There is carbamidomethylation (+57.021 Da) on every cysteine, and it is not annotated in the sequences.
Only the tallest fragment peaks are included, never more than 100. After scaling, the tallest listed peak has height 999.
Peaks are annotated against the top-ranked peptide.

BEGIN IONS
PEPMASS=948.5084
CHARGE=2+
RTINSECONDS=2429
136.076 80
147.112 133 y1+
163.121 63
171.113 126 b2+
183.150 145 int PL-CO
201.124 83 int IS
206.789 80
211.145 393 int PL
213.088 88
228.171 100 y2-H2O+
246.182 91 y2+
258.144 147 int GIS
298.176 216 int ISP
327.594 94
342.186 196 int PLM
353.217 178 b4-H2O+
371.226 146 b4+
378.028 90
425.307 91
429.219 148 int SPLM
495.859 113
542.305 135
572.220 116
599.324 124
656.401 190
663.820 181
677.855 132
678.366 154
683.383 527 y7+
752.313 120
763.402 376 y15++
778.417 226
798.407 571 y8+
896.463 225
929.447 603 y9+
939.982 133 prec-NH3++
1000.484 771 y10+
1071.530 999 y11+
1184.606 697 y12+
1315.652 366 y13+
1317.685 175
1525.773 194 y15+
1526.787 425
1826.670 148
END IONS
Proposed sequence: LGISPLMLAAMN(deam)GHTAAVK, probability 0.98
PTMs: deamidation on N12 | Elemental formula: C83H142N22O24S2 | Source protein: Ankyrin repeat domain-containing protein 17 (ANKRD17, O75179) | Residues: 1217-1235

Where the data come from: Species sampled: Homo sapiens. Recorded for this sample: run type: fraction series; strain: Hep3B; material: cells; health: hepatocellular carcinoma; method: Q Exactive, data-dependent LC-MS/MS; fraction: fraction 18. These are HCD spectra.